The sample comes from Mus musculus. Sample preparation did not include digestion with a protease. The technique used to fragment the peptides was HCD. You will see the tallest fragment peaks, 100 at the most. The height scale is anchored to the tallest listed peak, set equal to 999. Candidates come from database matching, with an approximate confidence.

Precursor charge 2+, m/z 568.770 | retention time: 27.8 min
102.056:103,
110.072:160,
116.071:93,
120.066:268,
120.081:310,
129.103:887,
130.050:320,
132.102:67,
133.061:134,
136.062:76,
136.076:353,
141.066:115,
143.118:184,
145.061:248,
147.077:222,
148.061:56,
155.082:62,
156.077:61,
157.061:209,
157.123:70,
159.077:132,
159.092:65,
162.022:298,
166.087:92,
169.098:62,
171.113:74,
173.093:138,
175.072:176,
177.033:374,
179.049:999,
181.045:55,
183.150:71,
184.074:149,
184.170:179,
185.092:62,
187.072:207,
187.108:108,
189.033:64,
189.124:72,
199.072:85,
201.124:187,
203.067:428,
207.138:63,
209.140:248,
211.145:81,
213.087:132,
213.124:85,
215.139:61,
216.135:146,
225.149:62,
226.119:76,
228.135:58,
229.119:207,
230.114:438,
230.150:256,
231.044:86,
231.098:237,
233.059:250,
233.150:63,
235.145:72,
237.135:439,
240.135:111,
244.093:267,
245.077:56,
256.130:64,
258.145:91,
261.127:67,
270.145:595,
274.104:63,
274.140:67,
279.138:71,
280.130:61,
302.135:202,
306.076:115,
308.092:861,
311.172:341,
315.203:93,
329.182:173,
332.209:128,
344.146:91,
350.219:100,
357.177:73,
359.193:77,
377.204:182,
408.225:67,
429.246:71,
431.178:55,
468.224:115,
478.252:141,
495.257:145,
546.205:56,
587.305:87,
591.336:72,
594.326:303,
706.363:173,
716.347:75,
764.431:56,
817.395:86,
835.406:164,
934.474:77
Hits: {"SDVEDLTKET": "firm"}
Calculated mass: 1135.5245 Da | Bond coverage: 7 of 9 | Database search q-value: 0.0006 | Source protein: Legumain (Lgmn, O89017) | Location: 243-252 | Organism: Mus musculus
Labelled peaks:
mz,ion
102.056,y1-H2O
120.066,y1
175.072,a2
203.067,b2
231.098,y2-H2O
274.140,a3
302.135,b3
359.193,y3-H2O
377.204,y3
431.178,b4
478.252,y4
546.205,b5
591.336,y5
706.363,y6
817.395,y7-H2O
835.406,y7
934.474,y8